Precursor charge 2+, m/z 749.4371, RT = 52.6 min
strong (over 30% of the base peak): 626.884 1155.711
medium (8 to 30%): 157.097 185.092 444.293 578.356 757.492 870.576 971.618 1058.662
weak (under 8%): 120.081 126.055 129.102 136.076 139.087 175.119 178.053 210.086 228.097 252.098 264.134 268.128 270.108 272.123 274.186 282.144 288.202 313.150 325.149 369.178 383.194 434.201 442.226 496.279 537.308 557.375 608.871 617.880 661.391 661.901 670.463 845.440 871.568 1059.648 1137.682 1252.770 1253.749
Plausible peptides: {"ASSPPSTLSLLGLVR": "almost certain, 99%"}
Precursor error: +2.3 ppm
Intensity explained: 86%
Precursor neutral mass: 1496.860 Da
Order taken from the database: A1-S3, G12-L13
Annotated peaks:
mz,ion
157.097,internal-SP-28
175.119,y1
185.092,internal-SP
228.097,b3-18
264.134,internal-SPP-18
272.123,internal-SSP
274.186,y2
282.144,internal-SPP
325.149,b4-18
369.178,internal-SSPP
383.194,internal-PPST
444.293,y4
496.279,internal-PPSTL
557.375,y5
578.356,y11^2
617.880,y12-18^2
626.884,y12^2
661.391,y13-18^2
670.463,y6
757.492,y7
870.576,y8
971.618,y9
1058.662,y10
1155.711,y11
1252.770,y12

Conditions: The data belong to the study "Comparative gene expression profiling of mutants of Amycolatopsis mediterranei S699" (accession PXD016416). Source organism: Amycolatopsis mediterranei S699. Recorded for this sample: material: cells. The digestion used trypsin. Instrument used: Q Exactive.